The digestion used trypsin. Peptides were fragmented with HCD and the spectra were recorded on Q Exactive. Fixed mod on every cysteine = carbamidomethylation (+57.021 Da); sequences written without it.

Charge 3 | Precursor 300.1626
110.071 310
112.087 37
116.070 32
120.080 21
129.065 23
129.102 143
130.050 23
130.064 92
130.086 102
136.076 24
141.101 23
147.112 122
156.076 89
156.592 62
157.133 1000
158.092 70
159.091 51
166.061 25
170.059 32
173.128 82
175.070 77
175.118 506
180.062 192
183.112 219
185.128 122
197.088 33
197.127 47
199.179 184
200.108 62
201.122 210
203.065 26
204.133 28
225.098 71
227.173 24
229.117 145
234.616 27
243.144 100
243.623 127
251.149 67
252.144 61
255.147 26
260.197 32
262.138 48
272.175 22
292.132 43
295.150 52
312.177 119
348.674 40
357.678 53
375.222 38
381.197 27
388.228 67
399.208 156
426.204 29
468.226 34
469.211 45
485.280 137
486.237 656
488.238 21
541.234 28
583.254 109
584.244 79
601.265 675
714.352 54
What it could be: {"ALLDSSHR": "99%"}
Mods: none | Calculated mass: 897.4668 Da | Precursor mass error: -1.0 ppm | Backbone bonds with an ion: 6 of 7 | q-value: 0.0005
Peak assignments: [(110.071, "imm H"), (112.087, "imm R-NH3"), (156.592, "y2++"), (157.133, "a2"), (158.092, "y1-NH3"), (175.070, "int. SS"), (175.118, "y1"), (185.128, "b2"), (199.179, "int. LL-CO"), (200.108, "y3++"), (201.122, "int. LD-CO"), (203.065, "int. DS"), (225.098, "int. SH"), (227.173, "int. LL"), (229.117, "int. LD"), (234.616, "y4-H2O++"), (243.623, "y4++"), (292.132, "y5-H2O++"), (295.150, "y2-NH3"), (312.177, "y2"), (348.674, "y6-H2O++"), (357.678, "y6++"), (381.197, "y3-H2O"), (399.208, "y3"), (468.226, "y4-H2O"), (469.211, "y4-NH3"), (486.237, "y4"), (583.254, "y5-H2O"), (584.244, "y5-NH3"), (601.265, "y5"), (714.352, "y6")]